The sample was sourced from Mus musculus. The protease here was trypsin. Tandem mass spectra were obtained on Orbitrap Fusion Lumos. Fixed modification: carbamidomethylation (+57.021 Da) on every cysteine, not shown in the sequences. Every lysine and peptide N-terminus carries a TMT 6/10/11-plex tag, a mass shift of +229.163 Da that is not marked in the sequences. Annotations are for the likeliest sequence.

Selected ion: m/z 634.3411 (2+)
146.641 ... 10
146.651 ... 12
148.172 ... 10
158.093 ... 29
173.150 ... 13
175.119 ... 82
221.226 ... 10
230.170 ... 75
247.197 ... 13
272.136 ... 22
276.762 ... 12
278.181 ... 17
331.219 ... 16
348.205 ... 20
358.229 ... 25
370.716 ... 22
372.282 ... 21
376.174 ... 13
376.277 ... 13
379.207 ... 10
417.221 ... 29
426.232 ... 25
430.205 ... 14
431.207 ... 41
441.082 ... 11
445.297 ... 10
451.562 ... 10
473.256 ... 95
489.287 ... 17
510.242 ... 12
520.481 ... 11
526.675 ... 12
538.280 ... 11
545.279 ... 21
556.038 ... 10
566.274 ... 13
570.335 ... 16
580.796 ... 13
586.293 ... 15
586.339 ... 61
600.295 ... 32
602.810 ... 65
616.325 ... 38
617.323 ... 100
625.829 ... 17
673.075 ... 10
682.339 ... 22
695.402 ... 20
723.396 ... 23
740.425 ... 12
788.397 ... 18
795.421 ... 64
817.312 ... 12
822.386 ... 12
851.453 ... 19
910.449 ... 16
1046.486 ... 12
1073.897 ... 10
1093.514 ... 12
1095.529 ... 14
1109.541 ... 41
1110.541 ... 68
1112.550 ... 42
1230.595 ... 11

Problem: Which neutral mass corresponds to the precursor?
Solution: A neutral mass of 1266.668 Da follows from (m/z − 1.00728) × 2.

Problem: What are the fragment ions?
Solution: 175.119 (y1), 417.221 (y3), 545.279 (y4), 682.339 (y5), 795.421 (y6), 910.449 (y7), 358.229 (b1), 473.256 (b2), 586.339 (b3), 723.396 (b4), 851.453 (b5), 426.232 (b5++), 158.093 (y1-NH3), 272.136 (y2-NH3), 538.280 (b7-H2O++), 695.402 (a4), 625.829 (precursor-NH3++), 379.207 (LHQ internal), 230.170 (whole tag)

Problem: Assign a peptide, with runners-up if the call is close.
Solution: {"QDLHQQNR": "near certain"}

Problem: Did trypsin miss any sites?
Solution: There are none.

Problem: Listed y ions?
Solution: y1, y3, y4, y5, y6 and y7.